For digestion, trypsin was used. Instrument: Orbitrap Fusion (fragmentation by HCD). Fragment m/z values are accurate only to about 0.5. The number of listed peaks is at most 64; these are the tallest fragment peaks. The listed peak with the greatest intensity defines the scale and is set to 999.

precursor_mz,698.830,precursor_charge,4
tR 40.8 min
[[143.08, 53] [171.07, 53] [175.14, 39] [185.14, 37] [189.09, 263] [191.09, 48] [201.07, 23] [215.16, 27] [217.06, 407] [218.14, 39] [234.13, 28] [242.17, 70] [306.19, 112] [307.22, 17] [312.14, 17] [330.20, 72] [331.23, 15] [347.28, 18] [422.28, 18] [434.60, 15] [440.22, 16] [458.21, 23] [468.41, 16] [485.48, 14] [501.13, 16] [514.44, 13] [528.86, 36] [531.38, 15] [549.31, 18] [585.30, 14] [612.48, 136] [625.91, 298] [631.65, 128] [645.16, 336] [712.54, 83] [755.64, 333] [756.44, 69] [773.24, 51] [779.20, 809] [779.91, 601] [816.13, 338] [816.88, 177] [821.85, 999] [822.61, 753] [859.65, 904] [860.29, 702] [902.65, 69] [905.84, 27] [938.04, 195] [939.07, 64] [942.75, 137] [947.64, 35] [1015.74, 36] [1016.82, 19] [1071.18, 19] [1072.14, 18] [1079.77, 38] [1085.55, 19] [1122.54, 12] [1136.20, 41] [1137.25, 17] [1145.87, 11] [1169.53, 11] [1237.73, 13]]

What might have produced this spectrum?
SEIQAEQDRKVEEVRDAMENEMR, probability 99%

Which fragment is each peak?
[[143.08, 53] [?] [171.07, 53] [?] [175.14, 39] [y1] [185.14, 37] [?] [189.09, 263] [a2] [191.09, 48] [?] [201.07, 23] [?] [215.16, 27] [?] [217.06, 407] [b2] [218.14, 39] [?] [234.13, 28] [?] [242.17, 70] [?] [306.19, 112] [y2] [307.22, 17] [?] [312.14, 17] [?] [330.20, 72] [b3] [331.23, 15] [?] [347.28, 18] [?] [422.28, 18] [?] [434.60, 15] [?] [440.22, 16] [?] [458.21, 23] [b4] [468.41, 16] [?] [485.48, 14] [?] [501.13, 16] [?] [514.44, 13] [?] [528.86, 36] [?] [531.38, 15] [?] [549.31, 18] [?] [585.30, 14] [?] [612.48, 136] [?] [625.91, 298] [y10²⁺] [631.65, 128] [y15³⁺] [645.16, 336] [?] [712.54, 83] [y17³⁺] [755.64, 333] [?] [756.44, 69] [?] [773.24, 51] [?] [779.20, 809] [y19³⁺] [779.91, 601] [?] [816.13, 338] [?] [816.88, 177] [?] [821.85, 999] [b14²⁺ or y20³⁺] [822.61, 753] [?] [859.65, 904] [y21³⁺ or y14-H2O²⁺] [860.29, 702] [?] [902.65, 69] [y22³⁺] [905.84, 27] [?] [938.04, 195] [?] [939.07, 64] [?] [942.75, 137] [?] [947.64, 35] [?] [1015.74, 36] [?] [1016.82, 19] [?] [1071.18, 19] [?] [1072.14, 18] [?] [1079.77, 38] [?] [1085.55, 19] [?] [1122.54, 12] [?] [1136.20, 41] [?] [1137.25, 17] [?] [1145.87, 11] [?] [1169.53, 11] [?] [1237.73, 13] [?]]

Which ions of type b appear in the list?
b2, b3 and b4.

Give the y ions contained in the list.
y1, y2, y10, y15, y17, y19 and y22.

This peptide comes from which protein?
MICOS complex subunit Mic60 (Immt, Q8CAQ8), residues 457 to 479.

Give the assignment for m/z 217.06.
At m/z 217.06 the ion is b2, which denotes the first 2 residues (SE), charge 1+.